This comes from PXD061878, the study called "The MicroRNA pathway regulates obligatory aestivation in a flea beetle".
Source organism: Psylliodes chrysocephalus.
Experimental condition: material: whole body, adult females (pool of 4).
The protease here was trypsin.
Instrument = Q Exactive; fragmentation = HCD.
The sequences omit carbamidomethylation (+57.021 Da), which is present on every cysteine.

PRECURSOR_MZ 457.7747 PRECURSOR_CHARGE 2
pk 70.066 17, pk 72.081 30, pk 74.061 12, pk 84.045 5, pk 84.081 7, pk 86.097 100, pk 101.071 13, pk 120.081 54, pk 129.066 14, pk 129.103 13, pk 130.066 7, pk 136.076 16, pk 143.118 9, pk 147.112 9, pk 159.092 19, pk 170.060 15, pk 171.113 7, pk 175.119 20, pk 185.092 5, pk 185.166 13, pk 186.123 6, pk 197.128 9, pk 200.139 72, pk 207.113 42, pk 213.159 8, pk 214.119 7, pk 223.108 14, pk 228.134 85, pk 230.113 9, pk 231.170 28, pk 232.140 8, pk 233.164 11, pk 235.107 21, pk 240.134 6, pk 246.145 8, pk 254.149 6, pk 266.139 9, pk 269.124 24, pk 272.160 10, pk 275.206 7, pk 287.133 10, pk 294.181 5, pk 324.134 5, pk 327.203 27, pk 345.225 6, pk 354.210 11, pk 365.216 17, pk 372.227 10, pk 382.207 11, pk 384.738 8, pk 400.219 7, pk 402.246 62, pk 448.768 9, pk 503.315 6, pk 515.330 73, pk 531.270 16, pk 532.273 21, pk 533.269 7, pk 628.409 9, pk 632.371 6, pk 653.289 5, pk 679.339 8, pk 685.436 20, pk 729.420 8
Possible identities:
- GATGILGLGR [almost certain, 99%]
Modifications: none; Chemical formula: C39H71N13O12; Calculated mass: 913.5345 Da; Precursor mass error: +0.4 ppm; Bond coverage: 8 of 9; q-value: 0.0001; Protein match: EF-hand domain-containing protein (PSYICH_LOCUS15239, A0A9P0D7L9)
Interpreted peaks: imm(T) 74.061 | imm(L/I) 86.097 | a(2) 101.071 | b(2) 129.066 | y(1) 175.119 | internal-GLG 228.134 | b(3) 230.113 | y(2) 232.140 | internal-TGI-H2O 254.149 | b(4)-H2O 269.124 | internal-TGI 272.160 | b(4) 287.133 | y(3) 345.225 | a(5) 372.227 | b(5)-H2O 382.207 | y(8)-H2O++ 384.738 | b(5) 400.219 | y(4) 402.246 | parent-H2O++ 448.768 | y(5) 515.330 | y(6) 628.409 | y(7) 685.436